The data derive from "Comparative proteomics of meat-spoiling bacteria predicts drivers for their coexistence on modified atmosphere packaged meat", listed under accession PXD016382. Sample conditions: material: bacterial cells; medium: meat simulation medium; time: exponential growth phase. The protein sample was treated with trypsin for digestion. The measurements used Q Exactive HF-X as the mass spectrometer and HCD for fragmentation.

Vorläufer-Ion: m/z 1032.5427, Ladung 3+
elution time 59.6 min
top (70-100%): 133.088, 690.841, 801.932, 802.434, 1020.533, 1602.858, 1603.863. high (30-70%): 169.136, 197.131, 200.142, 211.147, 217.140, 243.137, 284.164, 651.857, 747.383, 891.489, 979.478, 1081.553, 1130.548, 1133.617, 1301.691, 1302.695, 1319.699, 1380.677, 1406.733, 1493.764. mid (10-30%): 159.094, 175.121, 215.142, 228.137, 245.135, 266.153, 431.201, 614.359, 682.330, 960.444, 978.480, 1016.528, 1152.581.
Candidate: IETLMNHEIANNLPVSWLETDIESAKK
Est. probability: 90%
Also possible: none found
Formula: C136H219N35O45S; Monoisotopic mass: 3094.5645 Da; Precursor error: +13.5 ppm; Matched intensity: 81%; Backbone bonds with an ion: 10 of 26; Precursor neutral mass: 3094.606 Da
Interpreted peaks: {"y8": 891.489, "y9": 1020.533, "y10": 1133.617, "y11": 1319.699, "y12": 1406.733, "y14": 1602.858, "y14^2+": 801.932, "b2": 243.137, "b9": 1081.553, "b10": 1152.581, "b12": 1380.677, "b12^2+": 690.841, "b13": 1493.764, "b13^2+": 747.383, "y11-H2O": 1301.691, "b12-NH3^2+": 682.330, "a2": 215.142, "int. PV-CO": 169.136, "int. PV": 197.131, "int. AK": 200.142, "int. LP": 211.147, "int. LM-CO": 217.140, "int. NL": 228.137, "int. LM": 245.135, "int. PVS-H2O": 266.153, "int. PVS": 284.164, "immonium W": 159.094, "y14^2+ isotope": 802.434, "y11-H2O isotope": 1302.695, "y14 isotope": 1603.863}